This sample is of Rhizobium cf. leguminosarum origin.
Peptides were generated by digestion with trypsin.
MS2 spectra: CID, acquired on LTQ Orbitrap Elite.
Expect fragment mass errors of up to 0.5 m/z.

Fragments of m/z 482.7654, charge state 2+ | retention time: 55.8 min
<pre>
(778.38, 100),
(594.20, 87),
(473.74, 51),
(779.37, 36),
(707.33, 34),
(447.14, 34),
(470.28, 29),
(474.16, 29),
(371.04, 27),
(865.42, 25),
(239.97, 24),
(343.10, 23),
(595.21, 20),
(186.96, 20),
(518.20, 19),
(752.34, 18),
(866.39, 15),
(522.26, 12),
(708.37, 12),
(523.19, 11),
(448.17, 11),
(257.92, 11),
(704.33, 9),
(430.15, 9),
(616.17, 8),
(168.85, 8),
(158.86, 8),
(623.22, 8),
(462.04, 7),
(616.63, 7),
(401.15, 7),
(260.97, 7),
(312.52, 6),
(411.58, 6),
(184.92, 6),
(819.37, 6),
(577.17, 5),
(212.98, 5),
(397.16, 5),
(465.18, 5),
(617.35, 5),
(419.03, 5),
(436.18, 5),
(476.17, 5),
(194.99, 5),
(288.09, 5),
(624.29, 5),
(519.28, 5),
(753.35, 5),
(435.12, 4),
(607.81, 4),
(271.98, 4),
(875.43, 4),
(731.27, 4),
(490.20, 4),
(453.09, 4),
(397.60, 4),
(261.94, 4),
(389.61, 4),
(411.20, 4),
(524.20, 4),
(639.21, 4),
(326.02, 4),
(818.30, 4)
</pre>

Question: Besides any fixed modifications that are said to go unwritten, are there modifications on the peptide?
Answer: Negative.

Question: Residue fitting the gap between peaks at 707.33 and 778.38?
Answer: Between the peaks lies a gap of 71.05, matching alanine (A), for which the residue mass is 71.04.

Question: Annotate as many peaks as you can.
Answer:
* 260.97 = y2+ +NK
* 447.14 = y3+ +W
* 594.20 = y4+ +F
* 707.33 = y5+ +L
* 778.38 = y6+ +A
* 389.61 = y6++
* 865.42 = y7+ +S
* 186.96 = b2+ +VS
* 257.92 = b3+ +A
* 371.04 = b4+ +L
* 518.20 = b5+ +F
* 704.33 = b6+ +W
* 818.30 = b7+ +N
* 430.15 = y3-NH3+
* 577.17 = y4-NH3+
* 239.97 = b3-H2O+
* 343.10 = a4+
* 490.20 = a5+
* 473.74 = p-H2O++
* 448.17 = y3+ isotope
* 519.28 = b5+ isotope
* 595.21 = y4+ isotope
* 708.37 = y5+ isotope
* 779.37 = y6+ isotope
* 866.39 = y7+ isotope

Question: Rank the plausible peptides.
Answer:
#1 VSALFWNK: confident

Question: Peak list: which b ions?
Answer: b2, b3, b4, b5, b6 and b7.

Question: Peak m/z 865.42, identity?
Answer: The peak at m/z 865.42 is y7+: the last 7 residues (SALFWNK), charge 1+.

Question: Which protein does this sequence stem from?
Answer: Peptidase M3 (A4A59_01905, A0A154IM39, Rhizobium leguminosarum), residues 75 to 82; the same sequence is also encoded elsewhere (other genes: 18).